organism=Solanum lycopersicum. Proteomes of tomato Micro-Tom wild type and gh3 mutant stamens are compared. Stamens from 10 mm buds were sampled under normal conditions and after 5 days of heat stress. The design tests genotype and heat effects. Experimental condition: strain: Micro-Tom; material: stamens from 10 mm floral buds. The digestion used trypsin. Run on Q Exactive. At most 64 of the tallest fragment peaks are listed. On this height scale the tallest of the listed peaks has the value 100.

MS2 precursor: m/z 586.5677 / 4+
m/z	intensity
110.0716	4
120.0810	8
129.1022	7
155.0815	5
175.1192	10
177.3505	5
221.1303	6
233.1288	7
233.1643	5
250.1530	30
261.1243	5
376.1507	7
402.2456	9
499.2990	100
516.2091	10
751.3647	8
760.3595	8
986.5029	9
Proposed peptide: IKHPDTFFPYDGTVLIPGIGR - high, 90%
Mods: none; Molecular formula: C111H167N27O29; Theoretical neutral mass: 2342.2423 Da; Precursor error: -0.3 ppm; Matched intensity: 86%; Bonds covered: 5 of 20; Source protein: Cell wall protein (A0A3Q7HEZ4); Taxon: Solanum lycopersicum; Order not fixed by the main ion series: I1-F8, P9-T13, V14-I16, G18-G20
Peaks accounted for: {"110.0716": "Imm-H", "120.0810": "Imm-F", "155.0815": "internal-PG", "175.1192": "y1", "233.1288": "internal-PY-CO", "250.1530": "y5 2+", "261.1243": "internal-PY", "376.1507": "internal-PYD", "402.2456": "y4", "499.2990": "y5", "751.3647": "b13-H2O 2+", "760.3595": "b13 2+", "986.5029": "b8"}